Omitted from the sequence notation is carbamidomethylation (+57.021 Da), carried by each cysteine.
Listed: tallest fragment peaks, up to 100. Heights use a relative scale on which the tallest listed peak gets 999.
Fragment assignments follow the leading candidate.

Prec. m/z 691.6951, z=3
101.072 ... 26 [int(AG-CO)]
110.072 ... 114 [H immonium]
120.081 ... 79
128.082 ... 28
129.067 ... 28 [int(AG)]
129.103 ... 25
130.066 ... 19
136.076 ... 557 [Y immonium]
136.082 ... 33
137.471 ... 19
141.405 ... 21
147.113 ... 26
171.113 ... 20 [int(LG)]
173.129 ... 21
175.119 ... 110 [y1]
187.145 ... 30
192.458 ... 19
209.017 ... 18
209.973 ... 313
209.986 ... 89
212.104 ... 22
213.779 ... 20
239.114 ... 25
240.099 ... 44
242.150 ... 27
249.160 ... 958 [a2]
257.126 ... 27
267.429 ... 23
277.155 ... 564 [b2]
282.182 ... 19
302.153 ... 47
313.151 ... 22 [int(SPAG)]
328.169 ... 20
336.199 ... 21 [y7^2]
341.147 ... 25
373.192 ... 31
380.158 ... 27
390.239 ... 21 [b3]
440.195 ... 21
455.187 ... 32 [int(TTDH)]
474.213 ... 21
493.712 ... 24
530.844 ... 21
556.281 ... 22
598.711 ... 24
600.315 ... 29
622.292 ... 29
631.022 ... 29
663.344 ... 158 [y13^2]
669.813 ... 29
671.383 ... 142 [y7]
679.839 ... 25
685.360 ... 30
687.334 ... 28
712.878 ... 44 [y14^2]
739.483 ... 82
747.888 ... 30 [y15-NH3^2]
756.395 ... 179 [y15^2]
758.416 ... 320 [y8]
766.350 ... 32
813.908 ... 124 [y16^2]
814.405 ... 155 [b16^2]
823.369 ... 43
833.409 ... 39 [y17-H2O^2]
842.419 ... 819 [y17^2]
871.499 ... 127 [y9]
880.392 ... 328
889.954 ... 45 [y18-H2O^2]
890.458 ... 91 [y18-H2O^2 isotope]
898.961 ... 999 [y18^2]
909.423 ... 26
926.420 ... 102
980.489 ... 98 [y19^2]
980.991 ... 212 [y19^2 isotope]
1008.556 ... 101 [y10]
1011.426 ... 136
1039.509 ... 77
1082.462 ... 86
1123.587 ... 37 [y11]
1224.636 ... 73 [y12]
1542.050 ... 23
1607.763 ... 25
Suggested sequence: LYLGDSVTTDHISPAGSIAR (confidence 0.99)
Modifications: none
Formula: C90H145N25O31
Precursor error: +4.6 ppm
From protein: Iron-responsive element-binding protein 2 (IREB2, P48200)
Location: 744-763
Taxon: Homo sapiens
Observed mass: 2072.063 Da

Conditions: The biological material was derived from Homo sapiens. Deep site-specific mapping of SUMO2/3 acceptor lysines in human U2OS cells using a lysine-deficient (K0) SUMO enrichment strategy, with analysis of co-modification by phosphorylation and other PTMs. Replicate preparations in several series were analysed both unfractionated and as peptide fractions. Experimental condition: strain: U2OS; material: cells; method: Q Exactive HF; fraction: F4. The fragmentation method was HCD.